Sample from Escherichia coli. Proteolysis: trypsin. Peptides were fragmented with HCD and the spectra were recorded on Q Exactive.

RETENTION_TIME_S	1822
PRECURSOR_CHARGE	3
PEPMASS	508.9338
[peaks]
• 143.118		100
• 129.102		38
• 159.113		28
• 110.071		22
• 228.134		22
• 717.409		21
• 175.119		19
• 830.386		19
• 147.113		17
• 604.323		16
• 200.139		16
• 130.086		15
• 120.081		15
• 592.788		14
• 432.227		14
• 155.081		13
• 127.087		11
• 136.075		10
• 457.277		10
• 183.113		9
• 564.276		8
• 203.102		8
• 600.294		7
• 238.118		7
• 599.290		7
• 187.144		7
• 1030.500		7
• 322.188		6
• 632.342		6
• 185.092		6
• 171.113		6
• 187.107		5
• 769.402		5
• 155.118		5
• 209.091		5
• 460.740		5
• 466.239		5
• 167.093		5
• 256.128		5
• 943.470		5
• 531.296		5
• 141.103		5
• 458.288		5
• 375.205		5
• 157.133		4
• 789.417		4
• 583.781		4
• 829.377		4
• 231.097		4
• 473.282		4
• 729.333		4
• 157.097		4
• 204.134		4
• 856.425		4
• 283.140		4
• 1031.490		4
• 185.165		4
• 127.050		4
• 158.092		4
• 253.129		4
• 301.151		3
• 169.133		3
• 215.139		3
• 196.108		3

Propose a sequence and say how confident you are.
(+57.02)-IGIGPSSSHTVGPMK, probability 85%

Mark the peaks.
147.11: y1 +K; 375.21: y3 +PM; 432.23: y4 +G; 531.30: y5 +V; 632.34: y6 +T; 769.40: y7 +H; 856.43: y8 +S; 943.47: y9 +S; 1030.50: y10 +S; 564.28: y11++ +P; 592.79: y12++ +G; 171.11: b1 +(+57.02)-I; 228.13: b2 +G; 129.10: y1-H2O; 130.09: y1-NH3; 583.78: y12-H2O++; 143.12: a1; 200.14: a2; 127.09: int(GP-CO); 155.08: int(GP); 157.10: int(VG); 185.09: int(PS); 110.07: immonium H